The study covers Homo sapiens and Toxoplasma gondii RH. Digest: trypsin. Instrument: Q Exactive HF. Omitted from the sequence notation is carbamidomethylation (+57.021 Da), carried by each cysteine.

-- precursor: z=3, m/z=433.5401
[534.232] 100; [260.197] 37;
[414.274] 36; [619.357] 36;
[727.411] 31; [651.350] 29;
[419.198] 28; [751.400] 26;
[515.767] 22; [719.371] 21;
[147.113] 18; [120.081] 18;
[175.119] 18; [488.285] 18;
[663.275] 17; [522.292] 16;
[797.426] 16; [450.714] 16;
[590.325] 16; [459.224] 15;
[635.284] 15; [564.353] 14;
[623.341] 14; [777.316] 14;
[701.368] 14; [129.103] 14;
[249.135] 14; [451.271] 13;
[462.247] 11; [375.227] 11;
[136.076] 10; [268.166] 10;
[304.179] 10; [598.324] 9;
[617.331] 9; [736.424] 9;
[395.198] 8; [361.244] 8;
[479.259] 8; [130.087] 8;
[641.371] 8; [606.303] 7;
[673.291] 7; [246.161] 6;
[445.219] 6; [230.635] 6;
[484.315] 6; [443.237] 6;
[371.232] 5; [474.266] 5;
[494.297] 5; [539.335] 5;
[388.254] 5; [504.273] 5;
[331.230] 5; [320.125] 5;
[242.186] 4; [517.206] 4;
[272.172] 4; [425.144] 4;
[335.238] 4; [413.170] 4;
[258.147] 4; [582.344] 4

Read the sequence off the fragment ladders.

The precursor m/z of 433.5401 at charge 3+ translates to a neutral mass of 1297.598 Da.

y fragments, read from the C-terminus, starting with one water and one proton (19.018):
y1 147.113: +128.095 = K
y2 260.197: +113.084 = L/I
y3 375.227: +115.030 = D
y4 522.292: +147.065 = F
Last y ion to whole peptide (MH+): 776.31 = a stretch that the mass alone does not identify

Here is the b series, read from the N-terminus and starting from a proton (1.007):
b2 304.179: +303.172 = possibly F + R
b4 534.232: +230.053 = a gap consistent with D + D
b5 663.275: +129.043 = E
b6 777.316: +114.041 = N

Together the steps give {303.172}{230.053}ENFDLK, with each open stretch written as its mass. L is written for L/I.

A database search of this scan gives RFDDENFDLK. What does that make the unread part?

303.172 = RF (calculated 303.170)
230.053 = DD (calculated 230.054)
Its calculated mass is 1297.594 Da, and the precursor gives 1297.598.

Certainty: 99%
Annotated peaks: 120.081 -> F immonium | 129.103 -> y1-H2O | 130.087 -> y1-NH3 | 147.113 -> y1 | 242.186 -> y2-H2O | 260.197 -> y2 | 304.179 -> b2 | 375.227 -> y3 | 517.206 -> b4-NH3 | 522.292 -> y4 | 534.232 -> b4 | 635.284 -> a5 | 663.275 -> b5 | 777.316 -> b6